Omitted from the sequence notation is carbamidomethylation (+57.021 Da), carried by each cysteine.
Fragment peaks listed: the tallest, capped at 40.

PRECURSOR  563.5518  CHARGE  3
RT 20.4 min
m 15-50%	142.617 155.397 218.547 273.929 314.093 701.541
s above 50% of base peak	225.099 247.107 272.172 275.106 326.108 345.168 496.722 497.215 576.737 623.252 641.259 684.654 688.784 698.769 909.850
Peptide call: EYDECTSDGREDGR (90%)
PTMs: only the fixed ones
Elemental formula: C64H97N21O31S
Mass error: -2.6 ppm
Intensity explained: 33%
Cleavages seen: 5 of 13
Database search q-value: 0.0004
Matched peaks: y6++ (345.168) | y9++ (496.722) | y10++ (576.737) | y11++ (641.259) | y12++ (698.769) | b2-H2O (275.106)

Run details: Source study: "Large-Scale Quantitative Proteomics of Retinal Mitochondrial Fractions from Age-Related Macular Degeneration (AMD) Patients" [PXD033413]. Organism(s): Homo sapiens. Recorded for this sample: material: retinal pigment epithelium, organelle-enriched fraction; clinical group: early AMD (Minnesota Grading System stage 2). Digested with trypsin. Note that the instrument was Orbitrap Fusion Lumos.